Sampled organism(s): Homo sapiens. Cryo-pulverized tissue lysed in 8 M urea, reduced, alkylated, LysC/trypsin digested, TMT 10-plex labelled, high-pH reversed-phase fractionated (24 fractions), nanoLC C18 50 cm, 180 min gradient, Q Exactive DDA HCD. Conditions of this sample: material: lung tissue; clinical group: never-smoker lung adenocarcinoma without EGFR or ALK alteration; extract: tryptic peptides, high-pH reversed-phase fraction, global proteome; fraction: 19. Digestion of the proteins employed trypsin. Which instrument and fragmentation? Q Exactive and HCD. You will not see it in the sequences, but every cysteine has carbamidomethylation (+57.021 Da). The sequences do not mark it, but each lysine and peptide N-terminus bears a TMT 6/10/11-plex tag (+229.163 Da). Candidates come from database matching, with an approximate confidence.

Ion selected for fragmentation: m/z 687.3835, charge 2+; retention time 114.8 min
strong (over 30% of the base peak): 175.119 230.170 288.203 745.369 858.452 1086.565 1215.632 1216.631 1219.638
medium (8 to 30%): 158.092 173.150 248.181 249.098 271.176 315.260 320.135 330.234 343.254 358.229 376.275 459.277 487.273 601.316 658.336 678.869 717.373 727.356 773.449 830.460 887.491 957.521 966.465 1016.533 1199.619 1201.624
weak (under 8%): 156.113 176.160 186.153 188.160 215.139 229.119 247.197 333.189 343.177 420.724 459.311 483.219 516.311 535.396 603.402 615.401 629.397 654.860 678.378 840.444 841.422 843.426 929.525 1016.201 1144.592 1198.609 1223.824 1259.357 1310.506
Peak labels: y1-NH3 158.092, y1 175.119, int(VE) 229.119, tag ion 230.170, y2-NH3 271.176, y2 288.203, a1 330.234, b1 358.229, a2 459.277, b2 487.273, y4 516.311, b3 601.316, y5 629.397, b4 658.336, parent-H2O²⁺ 678.378, parent-NH3²⁺ 678.869, a5 717.373, b5-H2O 727.356, b5 745.369, y7 773.449, a6 830.460, b6-H2O 840.444, b6-NH3 841.422, b6 858.452, y8 887.491, a7 929.525, b7 957.521, y9 1016.533, b8 1086.565
Likeliest peptide: QENGSLVEIR
Reliability: 99%
Calculated mass: 1372.7513 Da
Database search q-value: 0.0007
Source protein: Large ribosomal subunit protein uL6 (RPL9, P32969)
Position in protein: 106-115
Protein's organism: Homo sapiens
Termini: one end was not made by the enzyme
Stretches of unproven order: none